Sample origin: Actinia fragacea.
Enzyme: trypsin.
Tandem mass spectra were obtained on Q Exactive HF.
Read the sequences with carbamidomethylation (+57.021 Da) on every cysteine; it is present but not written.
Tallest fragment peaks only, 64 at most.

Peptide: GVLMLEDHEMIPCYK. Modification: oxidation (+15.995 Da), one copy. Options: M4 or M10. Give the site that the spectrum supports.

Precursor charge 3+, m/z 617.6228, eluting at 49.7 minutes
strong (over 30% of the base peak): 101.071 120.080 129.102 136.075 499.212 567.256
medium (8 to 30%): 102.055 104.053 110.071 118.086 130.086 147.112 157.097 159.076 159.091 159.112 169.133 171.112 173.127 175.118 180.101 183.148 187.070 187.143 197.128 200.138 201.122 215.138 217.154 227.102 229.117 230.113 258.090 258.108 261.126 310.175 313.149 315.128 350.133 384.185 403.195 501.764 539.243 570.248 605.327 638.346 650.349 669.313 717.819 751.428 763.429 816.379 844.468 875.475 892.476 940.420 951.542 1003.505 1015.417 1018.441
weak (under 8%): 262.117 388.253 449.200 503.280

The modification lies on M4, hence GVLM(ox)LEDHEMIPCYK. y8^2 at 539.243, y11^2 at 717.819 and y7 at 940.420 will fit M4 but will not fit M10.

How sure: near certain, 99%
Fragment matches:
m/z 102.06: imm. E
m/z 104.05: imm. M
m/z 110.07: imm. H
m/z 129.10: a2
m/z 130.09: y1-NH3
m/z 136.08: imm. Y
m/z 147.11: y1
m/z 157.10: b2
m/z 310.18: y2
m/z 539.24: y8^2
m/z 567.26: y4
m/z 717.82: y11^2
m/z 940.42: y7